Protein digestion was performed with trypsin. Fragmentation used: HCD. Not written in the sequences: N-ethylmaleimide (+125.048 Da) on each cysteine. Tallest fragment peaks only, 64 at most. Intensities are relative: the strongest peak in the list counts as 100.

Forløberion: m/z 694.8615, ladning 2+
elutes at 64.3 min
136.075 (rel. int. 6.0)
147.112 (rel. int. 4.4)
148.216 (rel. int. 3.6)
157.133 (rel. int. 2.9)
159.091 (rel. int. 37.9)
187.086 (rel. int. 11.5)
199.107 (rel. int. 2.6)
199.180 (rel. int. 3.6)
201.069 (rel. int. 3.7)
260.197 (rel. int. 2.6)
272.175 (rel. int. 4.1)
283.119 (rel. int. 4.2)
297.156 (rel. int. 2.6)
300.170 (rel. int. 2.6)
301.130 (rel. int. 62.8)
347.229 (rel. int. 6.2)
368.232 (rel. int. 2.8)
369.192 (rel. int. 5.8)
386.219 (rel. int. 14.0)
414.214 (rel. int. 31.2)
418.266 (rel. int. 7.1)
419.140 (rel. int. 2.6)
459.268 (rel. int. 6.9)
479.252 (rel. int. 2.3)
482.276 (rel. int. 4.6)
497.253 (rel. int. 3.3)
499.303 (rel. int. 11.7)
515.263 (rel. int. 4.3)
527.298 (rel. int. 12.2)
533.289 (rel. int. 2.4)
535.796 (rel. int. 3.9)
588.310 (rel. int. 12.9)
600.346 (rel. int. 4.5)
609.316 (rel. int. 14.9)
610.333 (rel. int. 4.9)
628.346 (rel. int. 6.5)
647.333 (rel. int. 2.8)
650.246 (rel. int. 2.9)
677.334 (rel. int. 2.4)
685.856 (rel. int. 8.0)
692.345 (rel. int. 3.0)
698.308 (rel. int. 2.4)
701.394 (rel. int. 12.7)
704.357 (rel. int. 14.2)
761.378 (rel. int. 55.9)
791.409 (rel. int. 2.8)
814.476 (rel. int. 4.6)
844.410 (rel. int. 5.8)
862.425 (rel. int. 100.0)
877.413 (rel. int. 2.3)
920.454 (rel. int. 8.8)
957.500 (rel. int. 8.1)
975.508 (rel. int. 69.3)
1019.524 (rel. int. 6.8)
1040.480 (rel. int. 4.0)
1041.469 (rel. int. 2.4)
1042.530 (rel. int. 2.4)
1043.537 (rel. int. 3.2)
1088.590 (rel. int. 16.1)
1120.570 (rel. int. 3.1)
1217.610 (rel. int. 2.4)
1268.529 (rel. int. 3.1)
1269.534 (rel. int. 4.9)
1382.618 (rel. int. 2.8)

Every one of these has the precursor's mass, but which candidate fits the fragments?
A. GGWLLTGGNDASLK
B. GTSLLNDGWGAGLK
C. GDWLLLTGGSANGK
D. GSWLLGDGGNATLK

A, GGWLLTGGNDASLK.

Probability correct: 0.99
What each peak is:
ion	m/z
y1	147.112
imm W	159.091
y2	260.197
WL-28 internal	272.175
b3-18	283.119
WL internal	300.170
b3	301.130
y3	347.229
a4	386.219
b4	414.214
y4	418.266
y10-18^2+	479.252
a5	499.303
b5	527.298
y5	533.289
y11-18^2+	535.796
a6	600.346
b6-18	610.333
b6	628.346
y6	647.333
prec-18^2+	685.856
y7	704.357
y8	761.378
y9-18	844.410
y9	862.425
y10-18	957.500
y10	975.508
y11	1088.590